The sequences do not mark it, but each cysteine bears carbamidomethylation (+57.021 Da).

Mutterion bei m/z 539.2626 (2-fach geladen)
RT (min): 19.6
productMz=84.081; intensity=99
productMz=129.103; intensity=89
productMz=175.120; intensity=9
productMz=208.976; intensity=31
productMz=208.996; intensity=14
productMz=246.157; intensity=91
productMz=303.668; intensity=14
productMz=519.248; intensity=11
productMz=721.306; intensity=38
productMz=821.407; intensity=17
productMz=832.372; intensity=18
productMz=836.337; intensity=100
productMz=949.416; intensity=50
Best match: KLDSDASDAR (secure, 99%)
Precursor mass error: +0.8 ppm | Intensity explained: 72% | Backbone bonds with an ion: 6 of 9 | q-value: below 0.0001 | Observed mass: 1076.511 Da
Fragment annotation: {"84.081": "imm K-17", "175.120": "y1", "246.157": "y2", "519.248": "y5", "721.306": "y7", "832.372": "b8", "836.337": "y8", "949.416": "y9"}

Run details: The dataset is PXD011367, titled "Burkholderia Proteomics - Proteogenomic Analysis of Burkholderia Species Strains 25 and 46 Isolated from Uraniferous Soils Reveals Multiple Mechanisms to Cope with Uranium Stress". Material from Burkholderia sp. H5.7(2011) was analysed. Sample details: strain: SRS-46; genome: SAMN08567954; material: cells; treatment: uranyl nitrate; dose: 1000 µM uranium; time: 1 day; medium: 4 M medium with 0.04% yeast extract. Proteins were cut into peptides with trypsin. Mass spectrometer: Q Exactive.